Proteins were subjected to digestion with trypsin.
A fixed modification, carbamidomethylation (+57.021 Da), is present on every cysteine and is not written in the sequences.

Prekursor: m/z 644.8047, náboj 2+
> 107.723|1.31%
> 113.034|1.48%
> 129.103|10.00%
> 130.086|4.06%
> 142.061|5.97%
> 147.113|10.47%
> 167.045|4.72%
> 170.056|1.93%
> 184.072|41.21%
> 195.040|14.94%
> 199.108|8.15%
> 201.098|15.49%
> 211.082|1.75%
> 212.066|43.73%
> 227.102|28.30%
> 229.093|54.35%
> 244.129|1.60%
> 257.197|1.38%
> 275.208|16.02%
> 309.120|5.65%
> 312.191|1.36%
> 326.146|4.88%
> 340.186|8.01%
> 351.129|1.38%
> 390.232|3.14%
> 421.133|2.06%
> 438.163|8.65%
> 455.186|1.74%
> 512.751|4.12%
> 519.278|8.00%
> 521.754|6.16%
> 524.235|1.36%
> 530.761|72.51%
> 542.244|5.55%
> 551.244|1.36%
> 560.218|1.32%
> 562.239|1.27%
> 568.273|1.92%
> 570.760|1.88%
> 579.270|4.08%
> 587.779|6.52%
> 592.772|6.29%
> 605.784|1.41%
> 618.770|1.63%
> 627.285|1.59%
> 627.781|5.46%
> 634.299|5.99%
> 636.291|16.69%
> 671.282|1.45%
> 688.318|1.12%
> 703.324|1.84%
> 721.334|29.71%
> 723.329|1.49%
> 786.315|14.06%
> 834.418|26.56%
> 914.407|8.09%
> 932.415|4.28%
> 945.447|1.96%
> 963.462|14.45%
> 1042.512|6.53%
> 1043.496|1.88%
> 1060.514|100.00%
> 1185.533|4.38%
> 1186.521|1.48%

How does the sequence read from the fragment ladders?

The precursor appears at m/z 644.8047 with charge 2+; its neutral mass is 1287.595 Da.

y-ion series, C-terminus onward, starting at 19.018 (water plus a proton):
y1 147.113: +128.095 = K
y2 275.208: +128.095 = K
y3 390.232: +115.024 = D
y4 519.278: +129.046 = E
y5 634.299: +115.021 = D
y6 721.334: +87.035 = S
y7 834.418: +113.084 = L/I
y8 963.462: +129.044 = E
y9 1060.514: +97.052 = P
What is left from the last y ion to MH+: 228.09 = possibly M + P, or N + N (order not shown)

b series read N-terminus first; origin at a proton (1.007):
b2 229.093: +228.086 = possibly M + P, or N + N (order not shown)
b3 326.146: +97.053 = P
b4 455.186: +129.040 = E
b5 568.273: +113.087 = L/I

Combined: [228.086]PELSDEDKK. These steps give only the mass of each gap. Mass does not tell L from I, so L stands for either.

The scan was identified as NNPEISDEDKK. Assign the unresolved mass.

Gap 228.086 -> NN (228.086)
Total: 1287.594 Da calculated, 1287.595 Da from the precursor.

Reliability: 0.99
Peak identities: {"129.103": "y1-H2O", "130.086": "y1-NH3", "147.113": "y1", "199.108": "internal PE-CO", "201.098": "a2", "211.082": "b2-H2O", "212.066": "b2-NH3", "227.102": "internal PE", "229.093": "b2", "244.129": "internal DK", "257.197": "y2-H2O", "275.208": "y2", "309.120": "b3-NH3", "326.146": "b3", "340.186": "internal PEI", "390.232": "y3", "438.163": "b4-NH3", "455.186": "b4", "519.278": "y4", "521.754": "y9-H2O 2+", "530.761": "y9 2+", "542.244": "internal PEISD", "551.244": "b5-NH3", "568.273": "b5", "579.270": "y10-NH3 2+", "587.779": "y10 2+", "634.299": "y5", "636.291": "prec-NH3 2+", "703.324": "y6-H2O", "721.334": "y6", "834.418": "y7", "945.447": "y8-H2O", "963.462": "y8", "1042.512": "y9-H2O", "1043.496": "y9-NH3", "1060.514": "y9"}